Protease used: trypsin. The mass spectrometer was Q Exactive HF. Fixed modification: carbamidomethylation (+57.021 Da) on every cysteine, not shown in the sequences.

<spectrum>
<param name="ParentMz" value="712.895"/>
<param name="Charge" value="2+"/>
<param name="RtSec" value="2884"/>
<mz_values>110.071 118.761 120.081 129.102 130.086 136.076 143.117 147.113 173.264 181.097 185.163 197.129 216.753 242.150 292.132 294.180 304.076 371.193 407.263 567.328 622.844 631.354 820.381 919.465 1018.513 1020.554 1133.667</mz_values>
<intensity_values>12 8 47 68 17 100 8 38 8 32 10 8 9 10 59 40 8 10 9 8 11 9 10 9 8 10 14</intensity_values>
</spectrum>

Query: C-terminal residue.
K, lysine.

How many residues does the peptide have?
12 residues in total.

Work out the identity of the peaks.
y1 (147.11) | y2 (294.18) | y3 (407.26) | y9 (1020.55) | y10 (1133.67) | y10++ (567.33) | y11++ (631.35) | b2 (292.13) | b7 (820.38) | b8 (919.47) | b9 (1018.51) | y1-H2O (129.10) | y1-NH3 (130.09) | y11-NH3++ (622.84) | internal QL (242.15) | internal DGVV (371.19) | immonium F (120.08) | immonium Y (136.08)

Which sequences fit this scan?
YQLDKDGVVLFK
P(correct): 0.99

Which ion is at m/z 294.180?
The peak at m/z 294.180 belongs to y2, i.e. the last 2 residues (FK), charge 1+.

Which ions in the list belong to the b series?
b2, b7, b8 and b9.

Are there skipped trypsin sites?
No cut occurred after K5, so the count is 1.